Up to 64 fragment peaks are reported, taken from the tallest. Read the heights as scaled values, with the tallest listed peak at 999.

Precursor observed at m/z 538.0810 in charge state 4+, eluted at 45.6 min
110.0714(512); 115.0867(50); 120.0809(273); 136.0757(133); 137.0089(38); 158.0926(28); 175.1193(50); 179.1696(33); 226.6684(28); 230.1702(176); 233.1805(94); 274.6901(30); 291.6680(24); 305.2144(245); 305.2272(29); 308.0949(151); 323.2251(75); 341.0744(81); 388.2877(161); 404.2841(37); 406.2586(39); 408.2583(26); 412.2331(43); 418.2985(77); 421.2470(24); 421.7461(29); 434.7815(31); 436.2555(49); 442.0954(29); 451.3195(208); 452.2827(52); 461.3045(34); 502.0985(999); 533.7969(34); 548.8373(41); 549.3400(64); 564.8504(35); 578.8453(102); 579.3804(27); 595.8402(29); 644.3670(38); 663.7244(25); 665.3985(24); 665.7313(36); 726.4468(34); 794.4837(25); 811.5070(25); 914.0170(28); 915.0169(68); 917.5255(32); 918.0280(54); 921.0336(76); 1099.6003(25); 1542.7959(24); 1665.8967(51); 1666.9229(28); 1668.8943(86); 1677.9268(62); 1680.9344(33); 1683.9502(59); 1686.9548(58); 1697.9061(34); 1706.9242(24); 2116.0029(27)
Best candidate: [+304.2071]-MK[+304.2071]EVLEGFRK[+304.2071] (90%)
Modifications: a TMTpro tag on the N-terminus, a TMTpro tag on K2 and a TMTpro tag on K10
Molecular formula: C79[13C]21H168N18[15N]6O24S
Monoisotopic mass: 2148.2911 Da
Precursor error: +1.8 ppm
Share of listed intensity explained: 19%
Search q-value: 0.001
Taxon: Homo sapiens
Order not shown by the fragments: E3-V4, L5-E6, G7-R9
Annotation:
110.0714(512) "?"; 115.0867(50) "?"; 120.0809(273) "F immonium"; 136.0757(133) "?"; 137.0089(38) "?"; 158.0926(28) "?"; 175.1193(50) "?"; 179.1696(33) "?"; 226.6684(28) "?"; 230.1702(176) "?"; 233.1805(94) "?"; 274.6901(30) "?"; 291.6680(24) "?"; 305.2144(245) "tag ion"; 305.2272(29) "?"; 308.0949(151) "?"; 323.2251(75) "?"; 341.0744(81) "?"; 388.2877(161) "?"; 404.2841(37) "?"; 406.2586(39) "y4 2+"; 408.2583(26) "a1"; 412.2331(43) "?"; 418.2985(77) "?"; 421.2470(24) "?"; 421.7461(29) "?"; 434.7815(31) "b2 2+"; 436.2555(49) "b1"; 442.0954(29) "?"; 451.3195(208) "y1"; 452.2827(52) "?"; 461.3045(34) "?"; 502.0985(999) "?"; 533.7969(34) "?"; 548.8373(41) "b4 2+"; 549.3400(64) "?"; 564.8504(35) "?"; 578.8453(102) "?"; 579.3804(27) "?"; 595.8402(29) "?"; 644.3670(38) "?"; 663.7244(25) "?"; 665.3985(24) "?"; 665.7313(36) "?"; 726.4468(34) "?"; 794.4837(25) "y4-NH3"; 811.5070(25) "y4"; 914.0170(28) "?"; 915.0169(68) "?"; 917.5255(32) "?"; 918.0280(54) "?"; 921.0336(76) "?"; 1099.6003(25) "?"; 1542.7959(24) "?"; 1665.8967(51) "?"; 1666.9229(28) "?"; 1668.8943(86) "?"; 1677.9268(62) "?"; 1680.9344(33) "?"; 1683.9502(59) "?"; 1686.9548(58) "?"; 1697.9061(34) "?"; 1706.9242(24) "?"; 2116.0029(27) "?"

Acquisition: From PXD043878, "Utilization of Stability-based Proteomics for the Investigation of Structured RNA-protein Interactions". The sample originates from Homo sapiens. The sample: strain: LNCaP; material: nuclear lysate. Enzyme: trypsin. Fragmentation was carried out by HCD, with Orbitrap Exploris 480 as the instrument.